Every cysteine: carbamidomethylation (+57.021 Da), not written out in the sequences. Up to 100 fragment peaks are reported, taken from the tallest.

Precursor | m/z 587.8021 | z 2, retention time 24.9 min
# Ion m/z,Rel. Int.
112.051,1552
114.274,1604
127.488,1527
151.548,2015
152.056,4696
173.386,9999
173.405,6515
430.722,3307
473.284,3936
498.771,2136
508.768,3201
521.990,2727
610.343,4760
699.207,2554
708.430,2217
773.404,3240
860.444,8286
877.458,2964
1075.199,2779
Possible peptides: {"TGGVSYHAVAGR": "fairly high, 90%"}
Theoretical neutral mass: 1173.5891 Da
Intensity explained: 38%
From protein: DUF1634 domain-containing protein (FEAC_19260, A0A0D8FT74)
Protein's organism: Ferrimicrobium acidiphilum
Observed mass: 1173.590 Da
Specificity: one end was not made by the enzyme
Order not fixed by the main ion series: T1-G2, G3-V4, A8-R12
Fragment annotation: 473.284 -> y5; 610.343 -> y6; 773.404 -> y7; 860.444 -> y8; 430.722 -> y8++; 508.768 -> y10++

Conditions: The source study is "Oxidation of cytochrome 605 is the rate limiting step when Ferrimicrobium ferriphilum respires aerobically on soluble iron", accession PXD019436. Organism of origin: Ferrimicrobium acidiphilum DSM 19497. Digestion protease: trypsin. These are HCD spectra acquired on Orbitrap Fusion.